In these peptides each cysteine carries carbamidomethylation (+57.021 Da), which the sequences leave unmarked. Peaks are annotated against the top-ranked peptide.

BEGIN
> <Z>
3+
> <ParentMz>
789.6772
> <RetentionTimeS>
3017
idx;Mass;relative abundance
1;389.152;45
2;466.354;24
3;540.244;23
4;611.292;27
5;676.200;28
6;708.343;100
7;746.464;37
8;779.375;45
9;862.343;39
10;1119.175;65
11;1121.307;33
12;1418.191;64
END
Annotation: 540.244 y4 | 611.292 y5 | 708.343 y6 | 779.375 y7 | 389.152 b3 | 862.343 b7
Possible identities:
#1 [Gln->pyro-Glu]-QYNLDNMMDGFYIAPAFMDK (prob. 90%)
Formula: C107H151N23O32S3; Matched intensity: 53%; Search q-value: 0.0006

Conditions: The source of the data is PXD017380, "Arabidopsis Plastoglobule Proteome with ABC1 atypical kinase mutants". Taxon: Arabidopsis thaliana. Sample conditions: strain: Col-0; time: 2.5 weeks growth; medium: soil, 16 hour photoperiod. The digest was prepared with trypsin. MS used: Q Exactive.